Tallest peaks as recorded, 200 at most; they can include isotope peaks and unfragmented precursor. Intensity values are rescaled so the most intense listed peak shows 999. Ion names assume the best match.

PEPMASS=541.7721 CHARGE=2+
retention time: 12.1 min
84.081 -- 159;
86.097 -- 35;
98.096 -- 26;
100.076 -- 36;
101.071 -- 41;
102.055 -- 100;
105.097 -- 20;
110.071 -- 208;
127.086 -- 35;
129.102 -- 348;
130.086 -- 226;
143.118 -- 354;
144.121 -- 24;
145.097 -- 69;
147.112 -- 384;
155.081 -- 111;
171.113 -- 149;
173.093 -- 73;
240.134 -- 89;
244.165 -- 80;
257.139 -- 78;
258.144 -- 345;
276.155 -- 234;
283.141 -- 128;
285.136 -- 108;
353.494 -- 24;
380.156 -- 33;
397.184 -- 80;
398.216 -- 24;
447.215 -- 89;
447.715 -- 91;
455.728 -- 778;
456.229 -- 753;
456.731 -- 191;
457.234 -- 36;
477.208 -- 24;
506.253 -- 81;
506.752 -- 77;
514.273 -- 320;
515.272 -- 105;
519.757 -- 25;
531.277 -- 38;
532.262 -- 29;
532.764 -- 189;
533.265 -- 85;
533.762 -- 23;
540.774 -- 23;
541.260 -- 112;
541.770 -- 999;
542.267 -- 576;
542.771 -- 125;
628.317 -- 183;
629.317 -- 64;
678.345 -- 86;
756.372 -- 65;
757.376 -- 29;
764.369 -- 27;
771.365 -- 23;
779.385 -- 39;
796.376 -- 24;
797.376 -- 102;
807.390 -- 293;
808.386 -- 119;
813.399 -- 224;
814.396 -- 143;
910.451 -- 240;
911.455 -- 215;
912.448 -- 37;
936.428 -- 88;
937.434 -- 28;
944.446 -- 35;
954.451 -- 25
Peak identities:
| m/z | ion |
|---|---|
| 147.112 | y1+ |
| 276.155 | y2+ |
| 954.451 | y7+ |
| 531.277 | b4+ |
| 807.390 | b6+ |
| 936.428 | b7+ |
| 129.102 | y1-H2O+ |
| 130.086 | y1-NH3+ |
| 258.144 | y2-H2O+ |
| 257.139 | b4-H2O++ |
| 532.764 | parent-H2O++ |
| 541.770 | parent++ |
| 84.081 | Imm-K-NH3 |
| 102.055 | Imm-E |
| 533.265 | parent-H2O++ iso1 |
| 533.762 | parent-H2O++ iso2 |
| 542.267 | parent++ iso1 |
| 542.771 | parent++ iso2 |
| 937.434 | b7+ iso1 |
Plausible peptides:
#1 KRDMEFEK	90%
Modifications: none
Elemental formula: C46H75N13O15S
Calculated mass: 1081.5226 Da
Precursor mass error: +6.5 ppm
Backbone bonds with an ion: 4 of 7
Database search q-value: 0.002
Protein: Dynein beta chain, ciliary (A0A7M7H569)
Observed mass: 1081.530 Da
Residues whose order the peaks leave open: R2-M4, E5-F6
Further peaks fit a co-eluting peptide: AVPGQNPNQR (2+), giving b2+ 171.113, y4+ 514.273, y5+ 628.317, y7+ 813.399, y8+ 910.451

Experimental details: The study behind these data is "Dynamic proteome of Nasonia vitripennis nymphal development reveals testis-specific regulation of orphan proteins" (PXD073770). The sample is from Nasonia vitripennis. Digestion: trypsin. For these measurements the instrument was Q Exactive HF.